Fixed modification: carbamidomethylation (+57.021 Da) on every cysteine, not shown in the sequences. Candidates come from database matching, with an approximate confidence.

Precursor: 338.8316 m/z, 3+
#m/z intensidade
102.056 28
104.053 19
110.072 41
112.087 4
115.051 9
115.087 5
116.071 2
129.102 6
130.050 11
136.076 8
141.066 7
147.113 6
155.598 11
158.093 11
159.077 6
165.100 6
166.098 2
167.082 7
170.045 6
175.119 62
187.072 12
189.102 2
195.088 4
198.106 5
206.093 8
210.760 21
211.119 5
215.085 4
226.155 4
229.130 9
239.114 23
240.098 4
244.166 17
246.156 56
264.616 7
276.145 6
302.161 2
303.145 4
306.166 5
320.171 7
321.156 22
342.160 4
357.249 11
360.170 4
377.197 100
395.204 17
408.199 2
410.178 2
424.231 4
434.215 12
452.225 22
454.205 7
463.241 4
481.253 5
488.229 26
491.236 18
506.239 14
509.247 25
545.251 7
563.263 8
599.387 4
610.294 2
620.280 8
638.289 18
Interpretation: HTVGGGEMAR
Estimated probability: 99%
Share of listed intensity explained: 73% | Organism: Homo sapiens | Observed mass: 1013.473 Da
Matched peaks: immonium E (102.056) | immonium M (104.053) | immonium H (110.072) | immonium R-NH3 (112.087) | int. GG (115.051) | y1-NH3 (158.093) | int. GE-CO (159.077) | y1 (175.119) | int. GE (187.072) | y3(2+) (189.102) | b4(2+) (198.106) | a2 (211.119) | y2-NH3 (229.130) | b2 (239.114) | y2 (246.156) | b3-H2O (320.171) | y3-NH3 (360.170) | y3 (377.197) | b4 (395.204) | a5 (424.231) | b5-H2O (434.215) | b5 (452.225) | a6 (481.253) | y4-H2O (488.229) | b6-H2O (491.236) | y4 (506.239) | b6 (509.247) | y5-H2O (545.251) | y5 (563.263) | a7 (610.294) | y6 (620.280) | b7 (638.289)

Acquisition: organism=Homo sapiens. Conditions of this sample: strain: U2OS; material: cells; method: Q Exactive HF; fraction: F1. Digestion was done with trypsin. Dissociation method: HCD.